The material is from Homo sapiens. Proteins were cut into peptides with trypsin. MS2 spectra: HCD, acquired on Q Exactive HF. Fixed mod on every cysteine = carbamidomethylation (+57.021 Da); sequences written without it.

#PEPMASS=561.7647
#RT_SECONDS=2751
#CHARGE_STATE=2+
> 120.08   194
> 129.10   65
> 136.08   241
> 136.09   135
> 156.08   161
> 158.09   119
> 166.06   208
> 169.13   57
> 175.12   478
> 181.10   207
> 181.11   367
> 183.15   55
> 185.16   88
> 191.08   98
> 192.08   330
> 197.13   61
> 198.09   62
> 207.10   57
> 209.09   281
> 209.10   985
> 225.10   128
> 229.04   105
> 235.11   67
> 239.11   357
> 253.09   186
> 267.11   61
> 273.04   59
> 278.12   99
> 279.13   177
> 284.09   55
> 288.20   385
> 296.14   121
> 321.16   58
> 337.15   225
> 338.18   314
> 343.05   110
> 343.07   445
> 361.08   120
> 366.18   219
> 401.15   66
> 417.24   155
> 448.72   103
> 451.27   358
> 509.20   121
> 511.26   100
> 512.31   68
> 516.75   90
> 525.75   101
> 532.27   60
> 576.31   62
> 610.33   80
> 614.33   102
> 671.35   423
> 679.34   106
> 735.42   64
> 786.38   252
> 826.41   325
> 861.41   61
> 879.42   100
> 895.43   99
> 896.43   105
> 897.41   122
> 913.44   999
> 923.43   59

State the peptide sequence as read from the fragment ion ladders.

Neutral mass 1121.515 Da (precursor m/z 561.7647, 2+).

Reading from the C-terminal end, the y series starts at water plus a proton (19.018):
y1 175.12: +156.10 = R
y2 338.18: +163.06 = Y
y3 451.27: +113.09 = L/I
y4 614.33: +163.06 = Y
y5 671.35: +57.02 = G
y6 786.38: +115.03 = D
Step from the last y ion to MH+: 336.14 = an unresolved gap

Take a proton (1.007) as the start and read the b series from the N-terminus:
b2 209.09: +208.08 = maybe A + H; order not shown
b3 337.15: +128.06 = Q
b5 509.20: +172.05 = maybe D + G; order not shown

Combined: [208.08 Da]QDGYLYR. These steps give only the mass of each gap. Read L as L or I.

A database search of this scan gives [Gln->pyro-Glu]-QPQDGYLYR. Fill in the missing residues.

[Gln->pyro-Glu]-QP accounts for the 208.08 gap (calc. 208.085).
Peptide mass: 1121.514 Da (calculated).

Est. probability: 99%
Assigned peaks:
imm(Y)	136.08
y1-NH3	158.09
y1	175.12
a2	181.10
b2-H2O	191.08
b2	209.09
y2-NH3	321.16
b3	337.15
y2	338.18
y7-H2O^2	448.72
y3	451.27
b5	509.20
y4	614.33
y5	671.35
y6	786.38
y7-H2O	896.43
y7-NH3	897.41